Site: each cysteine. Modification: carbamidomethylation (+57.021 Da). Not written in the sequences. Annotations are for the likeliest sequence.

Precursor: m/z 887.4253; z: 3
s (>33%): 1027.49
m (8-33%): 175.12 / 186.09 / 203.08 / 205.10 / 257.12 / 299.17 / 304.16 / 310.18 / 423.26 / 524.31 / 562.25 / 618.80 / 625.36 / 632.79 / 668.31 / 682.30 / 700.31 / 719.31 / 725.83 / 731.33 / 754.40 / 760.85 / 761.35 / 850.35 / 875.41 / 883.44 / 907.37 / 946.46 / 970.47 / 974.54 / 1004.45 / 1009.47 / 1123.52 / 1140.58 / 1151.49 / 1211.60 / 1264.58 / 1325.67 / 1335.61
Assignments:
AN internal: 186.09
b2: 205.10
ANA internal: 257.12
LAN internal: 299.17
b3: 304.16
y2: 310.18
y3: 423.26
y4: 524.31
y5: 625.36
b11++: 632.79
b12++: 668.31
b6: 719.31
y6: 754.40
b14++: 760.85
b14++ iso1: 761.35
b7: 850.35
y7: 883.44
b8: 907.37
y8: 970.47
y9-H2O: 1009.47
y9: 1027.49
y10: 1140.58
b10: 1151.49
y11: 1211.60
b11: 1264.58
y12: 1325.67
b12: 1335.61
Possible peptides:
1. FGVYDHMGPFLANALGSEETTLYK (0.99)
Modified residues: none; Formula: C122H178N28O37S; Intensity explained: 76%; Bonds covered: 18 of 23; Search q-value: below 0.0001; Organism: Ruegeria pomeroyi; Measured neutral mass: 2659.254 Da; Residues the ladder does not order: F1-G2, Y4-H6, P9-F10, Y23-K24

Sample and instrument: The study's record names Alteromonas macleodii and Ruegeria pomeroyi DSS-3. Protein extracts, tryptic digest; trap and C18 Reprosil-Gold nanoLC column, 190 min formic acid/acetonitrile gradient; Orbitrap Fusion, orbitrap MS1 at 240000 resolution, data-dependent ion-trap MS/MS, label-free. Recorded for this sample: strain: DSS-3; material: cells; medium: acetate. The peptides result from digestion with trypsin. Mass spectrometer used: Orbitrap Fusion.